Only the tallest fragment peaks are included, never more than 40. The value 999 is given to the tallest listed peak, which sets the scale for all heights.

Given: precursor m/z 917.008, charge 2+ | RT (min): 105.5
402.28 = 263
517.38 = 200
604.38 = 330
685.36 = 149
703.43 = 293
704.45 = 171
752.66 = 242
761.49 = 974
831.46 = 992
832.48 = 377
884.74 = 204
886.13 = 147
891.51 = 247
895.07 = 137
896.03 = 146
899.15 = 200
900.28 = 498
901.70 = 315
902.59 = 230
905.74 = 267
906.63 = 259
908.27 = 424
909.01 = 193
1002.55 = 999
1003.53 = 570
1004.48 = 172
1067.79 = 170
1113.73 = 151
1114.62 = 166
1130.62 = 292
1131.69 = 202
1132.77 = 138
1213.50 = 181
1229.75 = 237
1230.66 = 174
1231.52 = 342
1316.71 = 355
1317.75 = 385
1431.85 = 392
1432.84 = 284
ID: [+229.1629]-SSLSVQPGFLADLNR
Conf.: firm, 99%
Chemical formula: C78[13C]4H134N21[15N]O25
Calculated monoisotopic mass: 1831.9995 Da
Explained intensity: 55%
Backbone bonds with an ion: 5 of 14
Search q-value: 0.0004
Protein: Ras-associated and pleckstrin homology domains-containing protein 1 (RAPH1, Q70E73)
Location: 1157-1171
Taxon: Homo sapiens
Order not fixed by the main ion series: S1-L3, P7-D12, L13-R15
Explained peaks:
m/z 402.28: y(3) +LNR
m/z 1002.55: y(9)
m/z 1130.62: y(10) +Q
m/z 1229.75: y(11) +V
m/z 1316.71: y(12) +S
m/z 604.38: b(4)
m/z 703.43: b(5) +V
m/z 831.46: b(6) +Q
m/z 1431.85: b(12)
m/z 685.36: b(5)-H2O
m/z 1114.62: b(9)-H2O
m/z 517.38: b(3) or y(4)
m/z 908.27: precursor-H2O++
m/z 704.45: b(5) iso1
m/z 832.48: b(6) iso1
m/z 1003.53: y(9) iso1
m/z 1131.69: y(10) iso1
m/z 1230.66: y(11) iso1
m/z 1432.84: b(12) iso1

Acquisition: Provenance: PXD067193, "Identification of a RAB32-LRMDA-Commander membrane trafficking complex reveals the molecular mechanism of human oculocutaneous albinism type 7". The sample derives from Homo sapiens. Sample details: material: GFP-trap pulldown from cultured cells; treatment: GFP-trap pull-down; method: TMT 10plex, high-pH fractionated, SPS-MS3, Proteome Discoverer result file. Protease used: trypsin. Fragmentation technique: CID. Low-resolution MS/MS; allow 0.5 m/z on fragment masses.